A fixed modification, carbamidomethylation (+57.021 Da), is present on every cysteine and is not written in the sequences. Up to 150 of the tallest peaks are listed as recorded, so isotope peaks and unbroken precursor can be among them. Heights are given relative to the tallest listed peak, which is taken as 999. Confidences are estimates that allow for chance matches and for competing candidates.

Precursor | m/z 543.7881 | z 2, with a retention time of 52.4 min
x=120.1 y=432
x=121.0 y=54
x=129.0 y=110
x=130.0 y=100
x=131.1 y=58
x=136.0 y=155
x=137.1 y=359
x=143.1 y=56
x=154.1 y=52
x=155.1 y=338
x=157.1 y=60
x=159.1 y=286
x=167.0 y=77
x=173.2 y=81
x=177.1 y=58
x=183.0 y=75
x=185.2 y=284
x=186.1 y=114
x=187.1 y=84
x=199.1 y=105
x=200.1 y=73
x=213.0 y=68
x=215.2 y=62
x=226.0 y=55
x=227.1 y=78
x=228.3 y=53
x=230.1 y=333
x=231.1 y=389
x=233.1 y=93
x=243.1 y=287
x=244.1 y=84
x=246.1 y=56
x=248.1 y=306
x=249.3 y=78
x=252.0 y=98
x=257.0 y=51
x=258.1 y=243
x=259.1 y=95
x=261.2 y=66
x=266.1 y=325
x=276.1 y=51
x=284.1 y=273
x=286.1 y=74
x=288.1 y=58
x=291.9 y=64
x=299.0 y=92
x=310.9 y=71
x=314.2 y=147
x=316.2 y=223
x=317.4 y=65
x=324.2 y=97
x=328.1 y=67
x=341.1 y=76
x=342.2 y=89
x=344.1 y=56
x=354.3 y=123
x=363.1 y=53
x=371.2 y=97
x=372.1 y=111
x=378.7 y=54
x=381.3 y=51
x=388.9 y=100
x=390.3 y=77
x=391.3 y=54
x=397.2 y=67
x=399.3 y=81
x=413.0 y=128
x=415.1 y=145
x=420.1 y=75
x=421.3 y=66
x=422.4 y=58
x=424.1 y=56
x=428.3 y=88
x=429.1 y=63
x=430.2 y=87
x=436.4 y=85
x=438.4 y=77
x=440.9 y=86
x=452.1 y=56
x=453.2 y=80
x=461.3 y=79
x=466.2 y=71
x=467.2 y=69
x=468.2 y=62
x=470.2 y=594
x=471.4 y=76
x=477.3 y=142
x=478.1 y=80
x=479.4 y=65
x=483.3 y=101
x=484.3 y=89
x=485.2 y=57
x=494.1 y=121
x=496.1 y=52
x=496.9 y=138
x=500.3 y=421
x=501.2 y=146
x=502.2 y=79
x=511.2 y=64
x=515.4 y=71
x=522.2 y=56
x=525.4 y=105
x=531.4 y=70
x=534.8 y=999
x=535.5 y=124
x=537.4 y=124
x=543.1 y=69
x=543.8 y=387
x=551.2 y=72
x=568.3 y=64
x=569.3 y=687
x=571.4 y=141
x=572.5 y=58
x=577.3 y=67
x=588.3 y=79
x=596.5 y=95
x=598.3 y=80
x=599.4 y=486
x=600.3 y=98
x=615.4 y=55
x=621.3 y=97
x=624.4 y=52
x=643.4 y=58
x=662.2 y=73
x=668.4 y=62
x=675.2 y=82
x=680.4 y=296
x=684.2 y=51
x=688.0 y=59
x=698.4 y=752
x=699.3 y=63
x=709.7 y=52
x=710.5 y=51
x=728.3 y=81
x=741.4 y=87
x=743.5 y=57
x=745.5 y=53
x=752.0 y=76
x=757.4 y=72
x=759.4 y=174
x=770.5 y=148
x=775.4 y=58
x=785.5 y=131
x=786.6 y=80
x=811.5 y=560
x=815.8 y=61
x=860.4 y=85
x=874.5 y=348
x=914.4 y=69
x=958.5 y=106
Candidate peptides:
1. QFLEVWEK[Label:13C(6)15N(2)] | 99%
Modifications: a heavy SILAC label on K8 | Chemical formula: C46[13C]6H75N9[15N]2O14 | Theoretical neutral mass: 1085.5637 Da | Share of listed intensity explained: 36% | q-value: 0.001 | Taxon: Homo sapiens | Precursor neutral mass: 1085.562 Da | Residues the ladder does not order: none
Peak annotations: [(534.8, "precursor-H2O²⁺"), (698.4, "y5"), (569.3, "y4"), (470.2, "y3"), (811.5, "y6"), (599.4, "b5-H2O"), (120.1, "Imm-F"), (137.1, "y1-H2O"), (155.1, "y1"), (248.1, "a2"), (159.1, "Imm-W"), (284.1, "y2"), (258.1, "b2-H2O"), (785.5, "b6-H2O"), (372.1, "b3-NH3"), (958.5, "y7"), (371.2, "b3-H2O"), (786.6, "b6-H2O isotope"), (453.2, "y3-NH3"), (471.4, "y3 isotope"), (914.4, "b7-H2O"), (699.3, "y5 isotope"), (276.1, "b2")]

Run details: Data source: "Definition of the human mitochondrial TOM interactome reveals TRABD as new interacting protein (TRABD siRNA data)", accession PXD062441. The origin of the sample is Homo sapiens. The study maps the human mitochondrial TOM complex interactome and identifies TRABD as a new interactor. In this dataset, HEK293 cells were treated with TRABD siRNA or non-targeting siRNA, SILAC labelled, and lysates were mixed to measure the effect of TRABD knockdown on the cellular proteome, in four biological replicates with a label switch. Recorded for this sample: strain: HEK293 Flp-In T-REx; material: whole cell lysate; medium: SILAC DMEM high glucose with 10% dialyzed FBS; time: 72 h after siRNA transfection; silac mix: TRABD siRNA versus non-targeting siRNA. Peptides were produced with trypsin as the protease. Setup: Orbitrap Ascend, HCD. Fragments were measured at unit resolution, so match them within 0.5 m/z.